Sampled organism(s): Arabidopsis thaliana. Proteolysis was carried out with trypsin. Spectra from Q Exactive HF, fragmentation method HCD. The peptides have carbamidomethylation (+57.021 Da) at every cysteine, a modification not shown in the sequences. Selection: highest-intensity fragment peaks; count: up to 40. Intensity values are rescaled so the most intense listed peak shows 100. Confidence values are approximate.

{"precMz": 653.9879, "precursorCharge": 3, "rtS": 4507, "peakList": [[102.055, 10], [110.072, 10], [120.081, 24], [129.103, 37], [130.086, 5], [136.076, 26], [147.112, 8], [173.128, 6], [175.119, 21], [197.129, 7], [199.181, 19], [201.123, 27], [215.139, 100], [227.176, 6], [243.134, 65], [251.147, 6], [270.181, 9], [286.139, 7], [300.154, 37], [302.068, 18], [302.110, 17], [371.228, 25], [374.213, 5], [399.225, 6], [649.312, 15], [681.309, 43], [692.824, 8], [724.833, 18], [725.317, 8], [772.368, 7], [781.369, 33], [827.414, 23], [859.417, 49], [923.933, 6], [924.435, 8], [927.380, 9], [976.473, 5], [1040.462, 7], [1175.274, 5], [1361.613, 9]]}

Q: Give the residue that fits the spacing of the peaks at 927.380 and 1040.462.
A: That is a gap of 113.082, so it matches leucine or isoleucine (L/I) (residue mass 113.084).

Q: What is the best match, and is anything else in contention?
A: LEGVLSPSHLEEM(ox)EFAR
P(correct): 0.99
Close rivals: -

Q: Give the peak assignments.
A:
m/z 102.055: imm(E)
m/z 110.072: imm(H)
m/z 120.081: imm(F)
m/z 173.128: internal-LS-CO
m/z 175.119: y1
m/z 201.123: internal-LS
m/z 215.139: a2
m/z 243.134: b2
m/z 270.181: internal-GVL
m/z 286.139: internal-EGV
m/z 300.154: b3
m/z 371.228: a4
m/z 399.225: b4
m/z 649.312: y11-CH4SO 2+
m/z 681.309: y11 2+
m/z 692.824: y12-CH4SO 2+
m/z 724.833: y12 2+
m/z 772.368: y13-H2O 2+
m/z 781.369: y13 2+
m/z 827.414: y15-CH4SO 2+
m/z 859.417: y15 2+
m/z 923.933: y16 2+
m/z 924.435: y16 2+ isotope
m/z 927.380: y7
m/z 976.473: y8-CH4SO
m/z 1040.462: y8
m/z 1361.613: y11

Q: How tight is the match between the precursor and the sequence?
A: A theoretical m/z of 653.9875 puts the error at +0.6 ppm.

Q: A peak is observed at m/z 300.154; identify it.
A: That peak, m/z 300.154, is b3: the first 3 residues (LEG), charge 1+.

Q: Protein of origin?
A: Transcription initiation factor TFIID subunit 5 (TAF5, Q6S7B0), residues 135 to 151; it is shared, with other genes numbering 2.

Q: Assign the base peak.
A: Ion a2 is the peak at m/z 215.139: the first 2 residues (LE), charge 1+, minus CO.